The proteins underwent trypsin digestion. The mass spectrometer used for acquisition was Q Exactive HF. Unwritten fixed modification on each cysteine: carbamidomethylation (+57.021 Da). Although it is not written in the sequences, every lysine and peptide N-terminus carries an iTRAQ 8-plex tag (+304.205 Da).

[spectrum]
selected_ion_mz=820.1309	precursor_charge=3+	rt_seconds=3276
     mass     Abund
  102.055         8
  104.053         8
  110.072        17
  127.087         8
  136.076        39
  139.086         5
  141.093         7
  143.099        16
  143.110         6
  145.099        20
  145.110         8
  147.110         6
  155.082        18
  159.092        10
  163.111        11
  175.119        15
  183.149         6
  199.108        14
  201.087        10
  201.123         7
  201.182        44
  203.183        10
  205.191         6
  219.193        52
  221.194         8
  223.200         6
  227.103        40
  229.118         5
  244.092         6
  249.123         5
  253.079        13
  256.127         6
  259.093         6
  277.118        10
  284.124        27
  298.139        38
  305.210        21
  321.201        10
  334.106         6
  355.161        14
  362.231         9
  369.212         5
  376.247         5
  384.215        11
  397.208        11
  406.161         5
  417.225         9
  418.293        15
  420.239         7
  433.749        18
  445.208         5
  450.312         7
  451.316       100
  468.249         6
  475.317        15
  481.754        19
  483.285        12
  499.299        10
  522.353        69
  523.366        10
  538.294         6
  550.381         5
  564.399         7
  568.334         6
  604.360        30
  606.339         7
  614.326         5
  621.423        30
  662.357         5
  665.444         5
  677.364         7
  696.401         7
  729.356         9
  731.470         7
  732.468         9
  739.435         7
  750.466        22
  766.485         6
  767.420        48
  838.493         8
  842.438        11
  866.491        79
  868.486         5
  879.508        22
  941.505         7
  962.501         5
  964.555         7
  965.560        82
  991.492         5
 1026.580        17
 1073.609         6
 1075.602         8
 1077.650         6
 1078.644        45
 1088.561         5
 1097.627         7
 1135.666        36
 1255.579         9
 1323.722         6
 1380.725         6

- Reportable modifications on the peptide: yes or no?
  No modification to report.

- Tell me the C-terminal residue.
  The residue is lysine (K).

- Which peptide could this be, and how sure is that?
  - GIEYVVLGPEAFEEVAK | 99%

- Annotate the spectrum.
  451.316 y1 | 522.353 y2 | 621.423 y3 | 750.466 y4 | 879.508 y5 | 1026.580 y6 | 662.357 y9++ | 1380.725 y10 | 362.231 b1 | 475.317 b2 | 604.360 b3 | 767.420 b4 | 866.491 b5 | 965.560 b6 | 1078.644 b7 | 1135.666 b8 | 838.493 a5 | 127.087 internal-GP-CO | 155.082 internal-GP | 199.108 internal-PE-CO | 201.087 internal-EA | 201.123 internal-EV-CO | 227.103 internal-PE | 229.118 internal-EV | 249.123 internal-FE-CO | 259.093 internal-EE | 277.118 internal-FE | 284.124 internal-GPE | 298.139 internal-PEA | 355.161 internal-GPEA | 397.208 internal-LGPE | 406.161 internal-FEE | 445.208 internal-PEAF | 102.055 imm. E | 136.076 imm. Y | 305.210 whole tag

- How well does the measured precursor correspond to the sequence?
  Taking 820.1278 as the calculated m/z, the error equals +3.7 ppm.